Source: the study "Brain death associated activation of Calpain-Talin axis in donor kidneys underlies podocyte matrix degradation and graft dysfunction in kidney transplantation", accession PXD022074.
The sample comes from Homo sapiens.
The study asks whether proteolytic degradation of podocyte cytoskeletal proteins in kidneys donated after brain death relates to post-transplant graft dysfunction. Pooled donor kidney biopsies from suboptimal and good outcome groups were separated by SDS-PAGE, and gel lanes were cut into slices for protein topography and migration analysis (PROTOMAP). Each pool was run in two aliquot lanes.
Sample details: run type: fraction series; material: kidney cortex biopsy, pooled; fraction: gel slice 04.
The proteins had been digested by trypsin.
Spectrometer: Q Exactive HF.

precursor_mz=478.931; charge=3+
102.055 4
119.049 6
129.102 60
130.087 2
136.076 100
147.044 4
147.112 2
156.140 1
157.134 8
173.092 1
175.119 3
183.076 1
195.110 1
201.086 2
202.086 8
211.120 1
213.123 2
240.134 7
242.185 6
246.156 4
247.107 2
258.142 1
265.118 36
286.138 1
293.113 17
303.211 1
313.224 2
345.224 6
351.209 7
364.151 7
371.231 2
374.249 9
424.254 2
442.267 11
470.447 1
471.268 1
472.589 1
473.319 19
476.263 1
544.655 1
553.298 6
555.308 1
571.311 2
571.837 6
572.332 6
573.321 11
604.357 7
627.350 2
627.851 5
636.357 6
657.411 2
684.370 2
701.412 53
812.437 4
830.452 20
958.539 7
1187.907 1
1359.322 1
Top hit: YEALKEPMVARK
Confidence: 0.99
Backbone bonds with an ion: 11 of 11 | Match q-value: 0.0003 | Protein's organism: Homo sapiens | Neutral mass: 1433.771 Da | Residues the ladder does not order: none
What each peak is: 102.055 = imm. E; 129.102 = y1-H2O; 130.087 = y1-NH3; 136.076 = imm. Y; 147.112 = y1; 173.092 = internal-EA-CO; 183.076 = internal-EA-H2O; 201.086 = internal-EA; 240.134 = internal-KE-H2O; 242.185 = internal-LK; 258.142 = internal-KE; 265.118 = a2; 293.113 = b2; 303.211 = y2; 313.224 = internal-ALK; 351.209 = y6²⁺; 364.151 = b3; 374.249 = y3; 442.267 = internal-EALK; 471.268 = y8-NH3²⁺; 473.319 = y4; 555.308 = internal-PMVAR; 571.837 = y10²⁺; 604.357 = y5; 627.350 = y11-H2O²⁺; 627.851 = y11-NH3²⁺; 636.357 = y11²⁺; 701.412 = y6; 812.437 = y7-H2O; 830.452 = y7; 958.539 = y8